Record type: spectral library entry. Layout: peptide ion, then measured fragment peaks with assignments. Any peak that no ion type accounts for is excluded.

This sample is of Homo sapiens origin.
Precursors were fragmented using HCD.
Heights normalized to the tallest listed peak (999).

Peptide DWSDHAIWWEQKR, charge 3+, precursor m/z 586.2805
110.072 = 286 [immonium H]
159.092 = 999 [immonium W]
175.120 = 571 [y1]
181.109 = 38 [internal-HA-CO]
209.104 = 246 [internal-HA]
253.095 = 113 [internal-DH]
274.120 = 892 [a2]
284.104 = 202 [b2-H2O]
302.115 = 167 [b2]
303.216 = 111 [y2]
322.116 = 260 [internal-SDH-H2O]
322.189 = 42 [internal-HAI]
324.131 = 105 [internal-DHA]
340.127 = 430 [internal-SDH]
411.165 = 529 [internal-SDHA]
413.261 = 36 [y3-H2O]
414.250 = 58 [y3-NH3]
431.274 = 441 [y3]
437.217 = 36 [internal-DHAI]
466.741 = 41 [y6^2]
542.310 = 36 [y4-H2O]
560.318 = 631 [y4]
627.336 = 198 [y9^2]
641.230 = 99 [b5]
684.275 = 55 [a6]
712.268 = 320 [b6]
728.360 = 143 [y11^2]
746.398 = 820 [y5]
825.356 = 233 [b7]
915.446 = 48 [y6-NH3]
932.479 = 896 [y6]
1011.440 = 51 [b8]
1045.568 = 450 [y7]
1116.594 = 245 [y8]
Confidence in the match: almost certain, 99%

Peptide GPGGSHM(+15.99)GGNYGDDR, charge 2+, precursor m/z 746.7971
110.072 = 85 [immonium H]
127.087 = 76 [a2]
155.081 = 29 [b2]
175.119 = 287 [y1]
212.101 = 24 [b3]
269.122 = 20 [b4]
290.145 = 561 [y2]
405.170 = 26 [y3]
462.194 = 87 [y4]
465.218 = 42 [a6]
493.213 = 132 [b6]
537.222 = 72 [y10-CH4SO^2]
569.224 = 28 [y10^2]
569.729 = 32 [y10^2 isotope]
576.251 = 82 [b7-CH4SO]
609.247 = 67 [y12-CH4SO^2]
625.255 = 40 [y5]
637.759 = 29 [y13-CH4SO^2]
638.265 = 29 [y13-CH4SO^2 isotope]
640.245 = 24 [b7]
641.247 = 107 [y12^2]
669.757 = 35 [y13^2]
670.258 = 41 [y13^2 isotope]
686.280 = 70 [y14-CH4SO^2]
697.277 = 110 [b8]
714.797 = 999 [precursor-CH4SO^2]
718.285 = 81 [y14^2]
737.783 = 121 [precursor-H2O^2]
796.319 = 76 [y7]
853.338 = 428 [y8]
936.374 = 226 [y9-CH4SO]
1000.373 = 95 [y9]
1073.439 = 34 [y10-CH4SO]
1139.449 = 85 [b13-CH4SO]
1203.448 = 84 [b13]
Confidence in the match: almost certain, 99%

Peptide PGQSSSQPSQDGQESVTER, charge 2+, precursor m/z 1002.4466
175.119 = 64 [y1]
216.096 = 32 [internal-QS]
283.139 = 168 [b3]
370.170 = 57 [b4]
405.208 = 70 [y3]
439.193 = 50 [b5-H2O]
591.315 = 43 [y5]
654.282 = 163 [b7-H2O]
655.269 = 41 [b7-NH3]
672.294 = 305 [b7]
769.353 = 48 [b8]
905.437 = 283 [y8]
984.424 = 56 [b10]
993.427 = 156 [precursor-H2O^2]
993.946 = 479 [precursor-NH3^2]
1020.454 = 117 [y9]
1099.462 = 156 [b11]
1315.576 = 44 [y12-NH3]
1332.602 = 999 [y12]
1547.678 = 81 [y14]
1634.719 = 72 [y15]
Confidence in the match: almost certain, 99%

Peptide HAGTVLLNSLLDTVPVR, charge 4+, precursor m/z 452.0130
110.072 = 64 [immonium H]
158.093 = 34 [y1-NH3]
169.134 = 83 [internal-VP-CO]
173.129 = 83 [internal-TV-CO]
175.119 = 321 [y1]
181.109 = 25 [a2]
183.113 = 24 [internal-TV-H2O]
184.072 = 35 [internal-NS-H2O]
186.124 = 125 [y3^2]
197.129 = 54 [internal-VP]
199.072 = 22 [internal-DT-H2O]
199.181 = 39 [internal-LL-CO]
201.124 = 46 [internal-TV]
202.083 = 46 [internal-NS]
209.104 = 109 [b2]
217.082 = 55 [internal-DT]
227.175 = 28 [internal-LL]
228.135 = 44 [internal-LN]
229.119 = 26 [internal-LD]
248.115 = 23 [b3-H2O]
257.161 = 30 [y2-NH3]
266.126 = 18 [b3]
274.188 = 88 [y2]
297.156 = 78 [internal-LNS-H2O]
312.155 = 30 [internal-LDT-H2O]
315.167 = 93 [internal-LNS]
330.165 = 20 [internal-LDT]
346.709 = 30 [b7^2]
349.162 = 91 [b4-H2O]
353.229 = 62 [y3-H2O]
354.213 = 91 [y3-NH3]
367.173 = 48 [b4]
371.241 = 999 [y3]
438.243 = 125 [b9-H2O^2]
447.246 = 34 [b9^2]
448.231 = 126 [b5-H2O]
466.242 = 208 [b5]
470.310 = 65 [y4]
551.331 = 49 [b11-H2O^2]
561.314 = 69 [b6-H2O]
571.358 = 100 [y5]
579.326 = 325 [b6]
668.373 = 52 [b13^2]
674.398 = 28 [b7-H2O]
686.384 = 106 [y6]
692.410 = 117 [b7]
781.457 = 32 [y7-H2O]
799.471 = 37 [y7]
806.449 = 23 [b8]
875.475 = 61 [b9-H2O]
893.486 = 35 [b9]
1006.573 = 25 [b10]
Confidence in the match: almost certain, 99%